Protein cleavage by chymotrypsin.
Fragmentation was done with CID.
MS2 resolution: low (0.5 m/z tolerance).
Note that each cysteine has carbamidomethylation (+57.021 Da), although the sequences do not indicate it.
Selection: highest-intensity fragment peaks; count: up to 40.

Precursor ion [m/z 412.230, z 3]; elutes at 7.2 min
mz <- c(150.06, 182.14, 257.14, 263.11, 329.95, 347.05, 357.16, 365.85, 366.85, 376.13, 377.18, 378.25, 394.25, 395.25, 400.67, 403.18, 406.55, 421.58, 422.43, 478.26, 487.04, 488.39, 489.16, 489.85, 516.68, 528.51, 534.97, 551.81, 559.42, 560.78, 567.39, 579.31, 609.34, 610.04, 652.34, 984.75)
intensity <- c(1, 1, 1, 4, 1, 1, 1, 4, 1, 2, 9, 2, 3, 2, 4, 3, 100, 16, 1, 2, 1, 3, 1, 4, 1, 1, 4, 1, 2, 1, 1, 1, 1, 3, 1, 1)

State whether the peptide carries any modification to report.
Modifications to report: none.

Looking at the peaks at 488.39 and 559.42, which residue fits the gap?
Spacing 71.03 -> alanine (A), residue mass 71.04.

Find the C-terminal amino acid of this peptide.
M = methionine.

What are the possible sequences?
{"QQHPGKAPKLM": 0.99}

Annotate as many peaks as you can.
y_2 at 263.11, y_4 at 488.39, y_5 at 559.42, y_8^2 at 421.58, y_9^2 at 489.85, b_3 at 394.25, b_3-NH3 at 377.18, prec-H2O^3 at 406.55, b_3-NH3 iso1 at 378.25

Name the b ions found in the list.
b3.